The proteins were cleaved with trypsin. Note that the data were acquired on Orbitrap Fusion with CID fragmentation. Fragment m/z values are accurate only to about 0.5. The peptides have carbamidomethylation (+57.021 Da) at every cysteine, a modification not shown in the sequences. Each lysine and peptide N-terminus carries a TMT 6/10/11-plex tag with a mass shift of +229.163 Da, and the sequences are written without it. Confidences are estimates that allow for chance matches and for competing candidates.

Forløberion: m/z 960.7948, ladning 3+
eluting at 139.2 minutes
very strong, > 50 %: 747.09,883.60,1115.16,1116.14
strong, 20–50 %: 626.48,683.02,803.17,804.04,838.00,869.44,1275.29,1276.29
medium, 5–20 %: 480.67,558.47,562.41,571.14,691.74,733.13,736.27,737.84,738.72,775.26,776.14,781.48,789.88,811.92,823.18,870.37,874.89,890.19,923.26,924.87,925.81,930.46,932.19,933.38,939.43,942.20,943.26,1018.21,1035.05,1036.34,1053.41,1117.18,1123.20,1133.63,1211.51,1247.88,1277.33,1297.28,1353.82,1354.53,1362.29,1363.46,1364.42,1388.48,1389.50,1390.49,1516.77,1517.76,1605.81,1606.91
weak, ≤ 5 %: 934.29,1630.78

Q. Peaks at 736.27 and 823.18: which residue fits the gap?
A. The peaks are 86.91 apart, matching serine (S) with residue mass 87.03.

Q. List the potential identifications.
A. DYVESHYQLQLCPGADCPMVIR - 99%

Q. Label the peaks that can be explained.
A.
mz,ion
480.67,b6++
562.41,b7++
626.48,b8++
683.02,b9++
736.27,b4
747.09,b10++
775.26,y6
776.14,y6 M+1
803.17,b11++
823.18,b5
874.89,b12-NH3++ or b12-H2O++
883.60,b12++
890.19,y7
923.26,b13-NH3++ or b13-H2O++
1018.21,y9
1053.41,b16++
1133.63,b17++
1247.88,b19++
1275.29,y11
1276.29,y11 M+1
1297.28,b20++
1353.82,b21++
1364.42,b9
1388.48,y12
1389.50,y12 M+1
1605.81,b11
1606.91,b11 M+1

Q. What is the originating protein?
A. E3 ubiquitin-protein ligase ARIH2 (ARIH2, O95376), residues 217 to 238.

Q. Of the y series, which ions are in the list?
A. y6, y7, y9, y11 and y12.